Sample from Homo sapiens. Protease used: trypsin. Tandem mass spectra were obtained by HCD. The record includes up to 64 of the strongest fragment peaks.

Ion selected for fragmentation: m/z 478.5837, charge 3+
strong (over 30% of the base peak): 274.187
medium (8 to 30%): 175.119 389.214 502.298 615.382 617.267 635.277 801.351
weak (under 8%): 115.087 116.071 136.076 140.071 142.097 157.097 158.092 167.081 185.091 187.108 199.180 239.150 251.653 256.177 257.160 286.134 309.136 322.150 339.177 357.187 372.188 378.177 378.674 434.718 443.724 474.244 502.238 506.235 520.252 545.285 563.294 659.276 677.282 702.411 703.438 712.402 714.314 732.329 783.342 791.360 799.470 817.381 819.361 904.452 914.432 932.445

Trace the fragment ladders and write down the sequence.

Neutral precursor mass: 1432.729 Da, from m/z 478.5837 at charge 3+.

Here is the y series, read from the C-terminus and starting from water plus a proton (19.018):
y1 175.119: +156.101 = R
y2 274.187: +99.068 = V
y3 389.214: +115.027 = D
y4 502.298: +113.084 = L/I
y5 615.382: +113.084 = L/I
y6 702.411: +87.029 = S
y7 799.470: +97.059 = P
Intact peptide (MH+) less the final y ion: 634.27 = unidentified residues

b-ion series, N-terminus onward, starting at 1.007 (a proton):
b? 357.187: +356.180 = unidentified residues
b? 520.252: +163.065 = Y
b? 635.277: +115.025 = D
b? 732.329: +97.052 = P
b? 819.361: +87.032 = S
b? 932.445: +113.084 = L/I

From these steps alone: <356.180>YDPSLLDVR. Any L could be I.

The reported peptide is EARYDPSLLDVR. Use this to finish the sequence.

The gap of 356.180 is EAR, calculated 356.181.
The whole peptide comes to 1432.731 Da, against 1432.729 measured.

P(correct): 99%
Peak identities:
ion	m/z
imm. Y	136.076
PS-CO internal	157.097
y1-NH3+	158.092
PS-H2O internal	167.081
y1+	175.119
PS internal	185.091
y4++	251.653
y2-H2O+	256.177
y2-NH3+	257.160
y2+	274.187
b5-H2O++	309.136
b3-H2O+	339.177
b3+	357.187
y3-NH3+	372.188
y3+	389.214
b4-H2O+	502.238
y4+	502.298
ARYD internal	506.235
b4+	520.252
y5+	615.382
b5-H2O+	617.267
b5+	635.277
y6+	702.411
b6-H2O+	714.314
b6+	732.329
y7+	799.470
b7-H2O+	801.351
b7+	819.361
a8+	904.452
b8-H2O+	914.432
b8+	932.445